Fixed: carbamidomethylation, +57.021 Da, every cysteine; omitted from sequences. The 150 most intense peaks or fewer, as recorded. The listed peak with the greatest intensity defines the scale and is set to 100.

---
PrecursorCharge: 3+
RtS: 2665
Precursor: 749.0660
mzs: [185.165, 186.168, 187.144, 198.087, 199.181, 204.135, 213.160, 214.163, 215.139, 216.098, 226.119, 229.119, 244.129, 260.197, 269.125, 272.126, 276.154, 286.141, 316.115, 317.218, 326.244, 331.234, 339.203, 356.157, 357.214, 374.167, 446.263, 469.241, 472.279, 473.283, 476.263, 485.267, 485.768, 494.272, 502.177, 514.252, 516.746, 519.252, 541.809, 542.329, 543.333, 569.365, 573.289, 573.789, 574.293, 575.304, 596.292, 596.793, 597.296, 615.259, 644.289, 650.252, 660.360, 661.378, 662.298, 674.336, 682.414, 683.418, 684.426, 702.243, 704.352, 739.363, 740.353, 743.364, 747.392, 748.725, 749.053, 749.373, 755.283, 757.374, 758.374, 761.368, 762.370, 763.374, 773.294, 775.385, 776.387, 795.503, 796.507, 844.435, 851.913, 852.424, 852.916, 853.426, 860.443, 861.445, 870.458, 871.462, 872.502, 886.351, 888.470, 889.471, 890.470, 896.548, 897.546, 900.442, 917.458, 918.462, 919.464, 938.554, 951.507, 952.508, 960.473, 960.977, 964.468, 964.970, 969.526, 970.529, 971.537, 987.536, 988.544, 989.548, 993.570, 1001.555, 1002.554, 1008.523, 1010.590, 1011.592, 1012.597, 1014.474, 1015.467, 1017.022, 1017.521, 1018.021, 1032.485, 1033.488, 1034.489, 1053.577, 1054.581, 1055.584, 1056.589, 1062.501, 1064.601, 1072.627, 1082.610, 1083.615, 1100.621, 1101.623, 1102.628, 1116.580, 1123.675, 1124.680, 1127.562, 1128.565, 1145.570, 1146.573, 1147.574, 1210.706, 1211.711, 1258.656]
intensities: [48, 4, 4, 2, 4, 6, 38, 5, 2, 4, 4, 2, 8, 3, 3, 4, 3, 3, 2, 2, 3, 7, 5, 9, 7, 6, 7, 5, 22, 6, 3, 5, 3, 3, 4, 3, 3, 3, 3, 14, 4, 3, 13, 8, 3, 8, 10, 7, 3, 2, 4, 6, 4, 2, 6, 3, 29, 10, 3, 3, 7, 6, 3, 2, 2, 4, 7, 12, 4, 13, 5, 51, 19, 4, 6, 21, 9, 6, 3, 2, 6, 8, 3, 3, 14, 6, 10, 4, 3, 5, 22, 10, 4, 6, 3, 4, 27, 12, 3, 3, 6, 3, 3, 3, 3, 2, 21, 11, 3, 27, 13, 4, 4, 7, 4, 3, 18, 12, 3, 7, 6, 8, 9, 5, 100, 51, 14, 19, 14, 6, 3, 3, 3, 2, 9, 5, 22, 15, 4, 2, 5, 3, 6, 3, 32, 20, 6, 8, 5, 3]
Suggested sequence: IVIN(deam)KDTTTIIDGVGEEDAIK
Certainty: 95%
Molecular formula: C97H165N23O37
Backbone bonds with an ion: 14 of 20
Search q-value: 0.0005
From protein: Chaperonin GroEL (groEL, Q7MAZ7)
Organism: Photorhabdus laumondii
Peak identities: 1032.485: y10 | 761.368: y7 | 1033.488: y10 13C | 185.165: a2 | 213.160: b2 | 1145.570: y11 | 987.536: b9 | 917.458: y9 | 1100.621: b10 | 969.526: b9-H2O | 1146.573: y11 13C | 762.370: y7 13C | 1101.623: b10 13C | 860.443: y8 | 1034.489: y10 13C2 | 988.544: b9 13C | 573.289: y11 2+ | 918.462: y9 13C | 970.529: b9-H2O 13C | 1017.521: y19 2+ 13C | 1082.610: b10-H2O | 575.304: y5 | 244.129: int N(deam)K | 1017.022: y19 2+ | 573.789: y11 2+ 13C | 331.234: y3 | 1014.474: y10-H2O | 704.352: y6 | 446.263: y4 | 357.214: int IN(deam)K | 861.445: y8 13C | 1127.562: y11-H2O | 1015.467: y10-H2O 13C | 1147.574: y11 13C2 | 1018.021: y19 2+ 13C2 | 485.267: b9-H2O 2+ | 1083.615: b10-H2O 13C | 214.163: b2 13C | 1102.628: b10 13C2 | 763.374: y7 13C2 | 272.126: int DGV | 186.168: a2 13C | 989.548: b9 13C2 | 187.144: int TI-CO | 960.977: y18 2+ 13C | 960.473: y18 2+ | 574.293: y11 2+ 13C2 | 1128.565: y11-H2O 13C | 260.197: y2 | 326.244: b3 | 494.272: b9 2+ | 1258.656: y12 | 286.141: int IDG | 516.746: y10 2+ | 569.365: b5 | 919.464: y9 13C2 | 971.537: b9-H2O 13C2 | 485.768: b9-H2O 2+ 13C | 541.809: b10-H2O 2+ | 229.119: int IN(deam) | 215.139: int TI | 1072.627: a10 | 316.115: int GEE

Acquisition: The sample material stems from Photorhabdus laumondii. Protease: trypsin. The data come from Q Exactive.